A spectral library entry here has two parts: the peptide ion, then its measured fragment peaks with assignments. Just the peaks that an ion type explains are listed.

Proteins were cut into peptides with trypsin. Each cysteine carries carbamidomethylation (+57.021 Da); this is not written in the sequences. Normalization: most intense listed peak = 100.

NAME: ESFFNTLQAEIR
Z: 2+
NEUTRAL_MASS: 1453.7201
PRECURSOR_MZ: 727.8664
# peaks
120.0808|100.0 [immonium F]; 175.1185|11.4 [y1+];
199.0713|4.7 [b2-H2O+]; 217.0814|5.4 [b2+];
288.2028|12.9 [y2+]; 346.1382|5.1 [b3-H2O+];
616.3419|19.3 [y5+]; 830.4706|6.6 [y7+];
927.4920|4.5 [y8-NH3+]; 944.5112|17.1 [y8+]
//
Est. probability: 0.99

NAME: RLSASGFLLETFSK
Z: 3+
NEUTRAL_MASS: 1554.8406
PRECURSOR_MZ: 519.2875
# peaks
120.0808|100.0 [immonium F]; 129.1021|17.4 [y1-H2O+];
130.0863|3.2 [y1-NH3+]; 147.1128|8.5 [y1+];
199.1807|7.1 [int. LL-CO]; 216.1341|3.2 [y2-H2O+];
227.1755|4.1 [int. LL]; 234.1448|17.4 [y2+];
243.1333|4.8 [int. LE]; 381.2156|6.5 [y3+];
482.2601|15.1 [y4+]; 484.2631|3.3 [y8-NH3++];
544.3195|6.3 [a6+]; 572.3165|57.3 [b6+];
593.2941|6.1 [y5-H2O+]; 611.3017|26.1 [y5+];
691.3917|34.9 [a7+]; 719.3837|62.5 [b7+];
724.3857|40.3 [y6+]; 804.4680|13.3 [a8+];
832.4670|14.8 [b8+]
//
Est. probability: 0.99

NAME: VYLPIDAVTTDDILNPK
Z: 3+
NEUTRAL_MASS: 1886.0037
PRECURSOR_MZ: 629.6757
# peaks
130.0861|16.7 [y1-NH3+]; 136.0758|70.9 [immonium Y];
147.1128|20.7 [y1+]; 183.1491|55.6 [int. LP-CO];
201.1232|11.1 [int. VT]; 203.1026|13.3 [int. TT];
211.1443|35.8 [int. LP]; 226.1547|13.9 [y2-H2O+];
235.1442|100.0 [a2+]; 244.1655|82.9 [y2+];
263.1390|83.6 [b2+]; 324.2282|13.8 [int. LPI];
326.1714|74.6 [int. PID]; 341.1821|17.7 [y3-NH3+];
358.2083|46.7 [y3+]; 397.2081|61.6 [int. PIDA];
433.1579|11.2 [int. TTDD]; 471.2918|27.0 [y4+];
496.2751|24.6 [int. PIDAV]; 699.4030|39.0 [y6+];
701.3926|11.4 [b6+]; 772.4250|19.8 [b7+];
814.4285|38.6 [y7+]; 915.4823|30.9 [y8+];
1016.5246|43.3 [y9+]
//
Est. probability: 0.99